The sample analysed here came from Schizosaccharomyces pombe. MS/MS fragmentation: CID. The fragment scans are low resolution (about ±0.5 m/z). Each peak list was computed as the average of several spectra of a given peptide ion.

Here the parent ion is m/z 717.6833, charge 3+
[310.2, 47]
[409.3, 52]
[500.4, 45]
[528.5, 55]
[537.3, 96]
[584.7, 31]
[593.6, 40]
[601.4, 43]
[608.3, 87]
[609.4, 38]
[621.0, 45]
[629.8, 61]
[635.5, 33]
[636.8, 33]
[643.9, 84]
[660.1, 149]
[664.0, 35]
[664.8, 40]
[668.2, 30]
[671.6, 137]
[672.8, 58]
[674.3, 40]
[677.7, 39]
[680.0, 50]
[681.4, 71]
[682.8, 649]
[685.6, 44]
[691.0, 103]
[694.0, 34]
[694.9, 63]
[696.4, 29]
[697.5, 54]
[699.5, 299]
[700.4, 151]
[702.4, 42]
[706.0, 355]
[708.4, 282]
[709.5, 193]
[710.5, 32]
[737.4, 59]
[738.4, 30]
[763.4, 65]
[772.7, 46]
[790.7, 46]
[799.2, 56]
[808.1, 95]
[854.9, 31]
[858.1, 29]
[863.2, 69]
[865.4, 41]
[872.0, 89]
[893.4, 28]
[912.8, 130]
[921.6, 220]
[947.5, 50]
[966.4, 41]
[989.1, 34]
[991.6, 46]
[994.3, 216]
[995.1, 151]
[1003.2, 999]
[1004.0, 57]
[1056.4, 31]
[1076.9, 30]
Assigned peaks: 310.2 [y2 +YK], 409.3 [y3 +V], 537.3 [y4 +Q], 608.3 [y5 +A], 737.4 [y6 +E], 865.4 [y7 +Q], 966.4 [y8 +T], 629.8 [y10 2+ +YE], 893.4 [b8], 1056.4 [b9 +Y], 643.9 [b11 2+ +ET], 808.1 [b14 2+ +QEA], 872.0 [b15 2+ +Q], 921.6 [b16 2+ +V], 1003.2 [b17 2+ +Y], 912.8 [b16-H2O 2+ or b16-NH3 2+], 609.4 [y5 isotope], 738.4 [y6 isotope]
ID: ESHLINQAYETQEAQVYK
Reliability: almost certain
Mods: none
Elemental formula: C94H143N25O33
Theoretical neutral mass: 2150.0280 Da
Share of listed intensity explained: 34%
Protein: E3 ubiquitin-protein ligase brl1 (brl1, Q1MTQ0)
Species: Schizosaccharomyces pombe